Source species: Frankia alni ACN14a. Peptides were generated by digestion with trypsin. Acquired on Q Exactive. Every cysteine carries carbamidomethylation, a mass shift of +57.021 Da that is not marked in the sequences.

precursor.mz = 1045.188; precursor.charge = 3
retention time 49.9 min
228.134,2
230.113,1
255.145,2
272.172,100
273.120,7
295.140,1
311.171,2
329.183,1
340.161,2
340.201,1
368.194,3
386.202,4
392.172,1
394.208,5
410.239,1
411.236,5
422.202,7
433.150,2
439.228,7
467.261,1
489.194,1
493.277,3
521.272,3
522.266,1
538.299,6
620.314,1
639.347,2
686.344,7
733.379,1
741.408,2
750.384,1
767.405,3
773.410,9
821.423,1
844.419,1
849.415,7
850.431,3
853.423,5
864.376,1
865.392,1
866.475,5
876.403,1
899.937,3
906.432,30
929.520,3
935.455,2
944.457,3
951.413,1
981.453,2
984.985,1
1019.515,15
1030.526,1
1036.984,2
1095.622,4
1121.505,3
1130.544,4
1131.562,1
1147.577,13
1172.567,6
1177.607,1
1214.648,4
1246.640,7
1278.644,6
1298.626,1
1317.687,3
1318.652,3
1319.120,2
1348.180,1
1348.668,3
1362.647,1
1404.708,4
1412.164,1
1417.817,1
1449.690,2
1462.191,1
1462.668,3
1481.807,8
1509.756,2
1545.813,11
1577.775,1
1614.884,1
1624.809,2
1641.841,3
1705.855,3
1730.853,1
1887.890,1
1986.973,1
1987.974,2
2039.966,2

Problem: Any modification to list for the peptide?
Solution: No, none.

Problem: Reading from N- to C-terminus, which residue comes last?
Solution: Arginine, symbol R.

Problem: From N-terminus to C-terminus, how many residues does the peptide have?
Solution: Peptide length = 30 residues.

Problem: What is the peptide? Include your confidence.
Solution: AGPNVVTQVKTPDSDGYSAVQLGYGEIDPR
Posterior probability: 0.99

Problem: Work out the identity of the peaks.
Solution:
272.17  y2
686.34  y6
849.42  y7
906.43  y8
1019.52  y9
1147.58  y10
1246.64  y11
1317.69  y12
1404.71  y13
1624.81  y15
1298.63  y24^2+
1348.18  y25^2+
340.16  b4
439.23  b5
538.30  b6
639.35  b7
767.41  b8
866.48  b9
1095.62  b11
1509.76  b15
1887.89  b19
944.46  b19^2+
1986.97  b20
255.15  y2-17
1130.54  y10-17
422.20  b5-17
521.27  b6-17
750.38  b8-17
899.94  b18-18^2+
935.46  b19-18^2+
984.99  b20-18^2+
411.24  a5
228.13  internal QV
230.11  internal TQ
311.17  internal PNV
329.18  internal VTQ
368.19  internal GPNV
386.20  internal SAVQ
410.24  internal PNVV
1987.97  b20 isotope

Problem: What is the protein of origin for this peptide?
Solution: Large ribosomal subunit protein uL3 (rplC, Q0RRS1), residues 34 to 63.